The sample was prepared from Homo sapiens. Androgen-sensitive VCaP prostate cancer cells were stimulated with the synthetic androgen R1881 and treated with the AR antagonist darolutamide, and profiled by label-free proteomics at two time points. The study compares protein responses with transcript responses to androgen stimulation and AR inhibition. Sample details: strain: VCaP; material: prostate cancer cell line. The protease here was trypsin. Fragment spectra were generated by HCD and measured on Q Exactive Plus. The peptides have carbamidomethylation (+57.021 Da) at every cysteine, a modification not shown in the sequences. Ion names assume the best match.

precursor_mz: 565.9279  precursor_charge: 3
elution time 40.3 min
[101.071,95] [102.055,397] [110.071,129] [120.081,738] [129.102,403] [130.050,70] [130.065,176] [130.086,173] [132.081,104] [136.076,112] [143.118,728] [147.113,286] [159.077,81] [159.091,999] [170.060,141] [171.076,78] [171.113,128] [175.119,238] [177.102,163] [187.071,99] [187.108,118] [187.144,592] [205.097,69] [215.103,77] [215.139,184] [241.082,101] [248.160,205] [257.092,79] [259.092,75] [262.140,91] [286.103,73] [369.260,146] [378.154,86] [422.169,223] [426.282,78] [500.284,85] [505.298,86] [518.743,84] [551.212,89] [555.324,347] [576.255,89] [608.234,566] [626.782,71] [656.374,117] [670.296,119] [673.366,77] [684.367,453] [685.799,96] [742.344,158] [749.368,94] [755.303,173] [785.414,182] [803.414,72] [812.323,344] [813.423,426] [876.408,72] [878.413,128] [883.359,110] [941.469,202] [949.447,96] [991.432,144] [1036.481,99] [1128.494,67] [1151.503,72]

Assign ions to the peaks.
imm E 102.055; y1-H2O 129.102; y1-NH3 130.086; a2 143.118; y1 147.113; imm W 159.091; b2 171.113; y2 248.160; y4 505.298; y9++ 518.743; y10++ 576.255; y11++ 626.782; y12++ 670.296; y6 749.368; y7 878.413; y8 949.447; y9 1036.481; y10 1151.503

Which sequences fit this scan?
GLWSTDSAEEDKETK - 0.99

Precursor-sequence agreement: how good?
Computed m/z 565.9285, giving -1.0 ppm error.

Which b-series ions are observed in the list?
b2.

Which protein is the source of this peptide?
M-phase phosphoprotein 8 (MPHOSPH8, Q99549), residues 397 to 411.

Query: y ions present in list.
y1, y2, y4, y6, y7, y8, y9, y10, y11 and y12.